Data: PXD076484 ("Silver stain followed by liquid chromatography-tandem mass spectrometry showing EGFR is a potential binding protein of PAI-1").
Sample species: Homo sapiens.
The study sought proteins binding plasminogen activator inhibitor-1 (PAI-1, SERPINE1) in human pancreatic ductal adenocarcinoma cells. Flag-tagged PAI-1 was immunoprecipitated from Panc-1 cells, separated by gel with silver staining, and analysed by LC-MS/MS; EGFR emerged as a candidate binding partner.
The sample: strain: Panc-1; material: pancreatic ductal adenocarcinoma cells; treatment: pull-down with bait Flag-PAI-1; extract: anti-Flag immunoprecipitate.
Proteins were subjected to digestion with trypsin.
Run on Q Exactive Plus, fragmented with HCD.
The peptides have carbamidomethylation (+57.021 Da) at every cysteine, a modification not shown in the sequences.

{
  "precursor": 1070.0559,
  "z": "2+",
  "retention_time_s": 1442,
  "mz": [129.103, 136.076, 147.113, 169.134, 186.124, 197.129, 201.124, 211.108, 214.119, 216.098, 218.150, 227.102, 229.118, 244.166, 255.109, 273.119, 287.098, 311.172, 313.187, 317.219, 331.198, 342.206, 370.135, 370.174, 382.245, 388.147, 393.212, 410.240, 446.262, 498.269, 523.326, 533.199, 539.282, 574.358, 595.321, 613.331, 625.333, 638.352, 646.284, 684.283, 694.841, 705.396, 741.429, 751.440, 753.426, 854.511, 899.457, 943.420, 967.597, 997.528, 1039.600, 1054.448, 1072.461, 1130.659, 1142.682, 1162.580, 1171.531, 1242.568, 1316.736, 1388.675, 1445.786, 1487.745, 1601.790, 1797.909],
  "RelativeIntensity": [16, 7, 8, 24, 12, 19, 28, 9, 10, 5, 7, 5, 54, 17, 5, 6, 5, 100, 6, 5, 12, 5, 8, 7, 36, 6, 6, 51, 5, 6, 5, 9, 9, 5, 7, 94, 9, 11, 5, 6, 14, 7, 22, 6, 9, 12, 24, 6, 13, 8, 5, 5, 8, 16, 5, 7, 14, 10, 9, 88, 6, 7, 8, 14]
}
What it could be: {"EVIPVNVPEAQEEMKEVAK": "99%"}
Formula: C93H155N23O32S | Error: +2.0 ppm | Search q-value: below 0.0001
Annotation:
y1-H2O	129.103
y1	147.113
a2	201.124
b2-H2O	211.108
y2	218.150
b2	229.118
int PVN	311.172
int VNV	313.187
y3	317.219
b3	342.206
int PVNV	410.240
y4	446.262
y5	574.358
int PEAQEE	684.283
y12 2+	694.841
y6	705.396
b7	751.440
y16 2+	899.457
y10	1162.580
y12	1388.675
y13	1487.745
y14	1601.790
y16	1797.909